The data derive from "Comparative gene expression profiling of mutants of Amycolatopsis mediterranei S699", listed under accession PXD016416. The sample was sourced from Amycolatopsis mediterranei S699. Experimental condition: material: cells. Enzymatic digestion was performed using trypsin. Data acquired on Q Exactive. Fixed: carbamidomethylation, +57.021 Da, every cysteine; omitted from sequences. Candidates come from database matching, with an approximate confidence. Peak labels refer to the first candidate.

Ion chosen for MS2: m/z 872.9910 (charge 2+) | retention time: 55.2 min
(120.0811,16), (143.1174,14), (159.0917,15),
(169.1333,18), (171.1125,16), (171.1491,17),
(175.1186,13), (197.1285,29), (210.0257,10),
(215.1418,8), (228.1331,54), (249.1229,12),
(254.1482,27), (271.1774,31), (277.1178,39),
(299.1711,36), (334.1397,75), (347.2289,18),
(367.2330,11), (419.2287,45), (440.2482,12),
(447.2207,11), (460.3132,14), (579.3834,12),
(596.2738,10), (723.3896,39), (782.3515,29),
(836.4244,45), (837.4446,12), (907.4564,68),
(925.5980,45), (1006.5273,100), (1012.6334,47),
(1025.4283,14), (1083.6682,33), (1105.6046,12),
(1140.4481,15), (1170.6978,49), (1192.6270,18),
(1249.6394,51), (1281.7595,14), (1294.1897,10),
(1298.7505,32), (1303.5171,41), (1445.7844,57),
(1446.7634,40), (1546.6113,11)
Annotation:
b3: 334.14
y12: 1170.70
y10: 1012.63
y9: 925.60
a4: 419.23
b2: 277.12
y11: 1083.67
y13: 1298.75
int(PGV): 254.15
y3: 347.23
F immonium: 120.08
y4: 460.31
y13-17: 1281.76
int(PGVIVI): 579.38
a2: 249.12
int(PGVI): 367.23
b4: 447.22
ID: FEGIQSASPGVIVIVTK
Confidence: 90%
Formula: C80H133N19O24
Theoretical neutral mass: 1743.9771 Da
Mass error: -5.5 ppm
Bond coverage: 9 of 16
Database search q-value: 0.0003
Species: Amycolatopsis mediterranei
Precursor neutral mass: 1743.967 Da
Stretches of unproven order: F1-E2, P9-V13, V15-K17
Probably mixed in: GLGAPVGSVVAGSAAFVER/2 at m/z 872.48, with b2 171.11, y1 175.12, b3 228.13, b4 299.17, y8 836.42, y9 907.46, y10 1006.53, y12 1192.63, y13 1249.64